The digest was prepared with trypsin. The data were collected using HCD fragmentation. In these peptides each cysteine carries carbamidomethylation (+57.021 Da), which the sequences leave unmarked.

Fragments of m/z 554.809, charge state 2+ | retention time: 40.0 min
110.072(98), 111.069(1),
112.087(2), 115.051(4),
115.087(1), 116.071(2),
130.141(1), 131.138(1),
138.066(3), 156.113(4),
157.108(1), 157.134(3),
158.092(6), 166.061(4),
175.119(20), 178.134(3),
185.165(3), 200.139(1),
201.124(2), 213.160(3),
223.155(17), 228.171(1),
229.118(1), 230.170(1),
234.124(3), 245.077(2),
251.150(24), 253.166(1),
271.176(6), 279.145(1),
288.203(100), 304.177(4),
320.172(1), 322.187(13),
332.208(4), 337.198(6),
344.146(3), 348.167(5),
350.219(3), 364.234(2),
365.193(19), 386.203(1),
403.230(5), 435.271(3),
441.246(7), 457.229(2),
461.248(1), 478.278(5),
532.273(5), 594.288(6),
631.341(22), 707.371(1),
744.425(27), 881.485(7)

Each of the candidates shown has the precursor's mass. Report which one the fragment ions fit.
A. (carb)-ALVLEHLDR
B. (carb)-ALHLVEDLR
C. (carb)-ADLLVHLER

Answer: B
The counts of b and y ions that match are 5 for A, 11 for B and 3 for C.

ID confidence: near certain, 99%
Peak identities:
y_1+ 175.119
y_2+ 288.203
y_3+ 403.230
y_4+ 532.273
y_5+ 631.341
y_6+ 744.425
y_7+ 881.485
y_7++ 441.246
b_1+ 115.051
b_3+ 365.193
b_4+ 478.278
y_1-H2O+ 157.108
y_1-NH3+ 158.092
y_2-NH3+ 271.176
y_3-NH3+ 386.203
a_2+ 200.139
a_3+ 337.198
int LV-CO 185.165
int VE-CO 201.124
int LV 213.160
int LH-CO 223.155
int VE 229.118
int ED 245.077
int LH 251.150
int VED 344.146
int HLV 350.219
int LHL 364.234
int LVED 457.229
imm(H) 110.072
imm(R-NH3) 112.087